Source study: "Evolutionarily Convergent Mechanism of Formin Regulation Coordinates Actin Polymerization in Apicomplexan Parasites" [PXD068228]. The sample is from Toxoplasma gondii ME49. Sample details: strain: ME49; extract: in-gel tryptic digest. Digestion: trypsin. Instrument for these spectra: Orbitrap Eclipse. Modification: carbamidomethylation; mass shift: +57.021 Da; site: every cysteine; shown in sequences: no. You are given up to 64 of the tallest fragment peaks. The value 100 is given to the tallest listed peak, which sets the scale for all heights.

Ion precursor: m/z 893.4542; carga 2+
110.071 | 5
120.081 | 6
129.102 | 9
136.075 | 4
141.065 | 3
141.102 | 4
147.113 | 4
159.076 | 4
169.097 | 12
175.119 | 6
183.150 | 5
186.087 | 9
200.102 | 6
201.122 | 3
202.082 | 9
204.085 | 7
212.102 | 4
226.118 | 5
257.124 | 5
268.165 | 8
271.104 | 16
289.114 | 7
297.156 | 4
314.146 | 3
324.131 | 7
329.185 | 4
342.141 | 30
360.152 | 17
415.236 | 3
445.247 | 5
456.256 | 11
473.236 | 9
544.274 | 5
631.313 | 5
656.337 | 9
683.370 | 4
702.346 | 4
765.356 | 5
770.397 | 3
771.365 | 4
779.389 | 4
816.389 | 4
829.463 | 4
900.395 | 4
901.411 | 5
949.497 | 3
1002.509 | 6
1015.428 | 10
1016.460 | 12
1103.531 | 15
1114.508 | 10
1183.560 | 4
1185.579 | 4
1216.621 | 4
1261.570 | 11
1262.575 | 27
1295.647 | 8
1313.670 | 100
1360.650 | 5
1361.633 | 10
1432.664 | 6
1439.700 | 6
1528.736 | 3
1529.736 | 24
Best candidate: SNSAIPLSSLNASAGGPDK
Estimated probability: 0.99
Could also be: none
Mods: none; Theoretical neutral mass: 1784.8905 Da; Mass error: +1.9 ppm; Intensity explained: 49%; Bonds covered: 13 of 18; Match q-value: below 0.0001; Taxon: Toxoplasma gondii
Ion assignments:
  147.11 y1
  544.27 y6
  631.31 y7
  702.35 y8
  816.39 y9
  1103.53 y12
  1216.62 y13
  202.08 b2
  289.11 b3
  360.15 b4
  473.24 b5
  683.37 b7
  770.40 b8
  1313.67 b14
  129.10 y1-H2O
  271.10 b3-H2O
  342.14 b4-H2O
  1295.65 b14-H2O
  141.07 int SA-H2O
  159.08 int SA
  186.09 int NA
  201.12 int LS
  212.10 int GGP